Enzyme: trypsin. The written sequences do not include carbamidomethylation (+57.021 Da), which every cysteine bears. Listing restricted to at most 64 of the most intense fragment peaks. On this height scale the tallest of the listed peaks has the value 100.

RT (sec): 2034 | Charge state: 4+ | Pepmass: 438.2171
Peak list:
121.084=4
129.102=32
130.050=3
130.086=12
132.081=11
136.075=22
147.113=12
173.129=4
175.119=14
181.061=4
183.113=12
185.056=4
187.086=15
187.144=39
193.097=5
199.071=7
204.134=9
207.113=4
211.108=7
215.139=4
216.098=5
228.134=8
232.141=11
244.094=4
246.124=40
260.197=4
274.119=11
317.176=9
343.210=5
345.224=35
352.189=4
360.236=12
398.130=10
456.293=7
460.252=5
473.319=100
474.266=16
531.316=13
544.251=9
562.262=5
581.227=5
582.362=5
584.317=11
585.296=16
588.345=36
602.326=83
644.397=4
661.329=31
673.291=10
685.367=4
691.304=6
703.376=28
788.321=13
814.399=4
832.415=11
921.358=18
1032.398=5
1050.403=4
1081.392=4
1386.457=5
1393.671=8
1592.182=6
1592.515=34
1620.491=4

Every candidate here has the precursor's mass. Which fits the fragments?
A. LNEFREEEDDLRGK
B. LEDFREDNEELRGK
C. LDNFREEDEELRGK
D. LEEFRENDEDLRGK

Option A: LNEFREEEDDLRGK. Matched b and y ions per candidate: 10 for A, 5 for B, 4 for C and 6 for D.

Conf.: 99%
Assigned peaks: 147.113 [y1+] | 204.134 [y2+] | 360.236 [y3+] | 473.319 [y4+] | 588.345 [y5+] | 703.376 [y6+] | 352.189 [y6++] | 832.415 [y7+] | 1393.671 [y11+] | 228.134 [b2+] | 129.102 [y1-H2O+] | 130.086 [y1-NH3+] | 343.210 [y3-NH3+] | 456.293 [y4-NH3+] | 685.367 [y6-H2O+] | 814.399 [y7-H2O+] | 211.108 [b2-NH3+] | 562.262 [EFRE internal]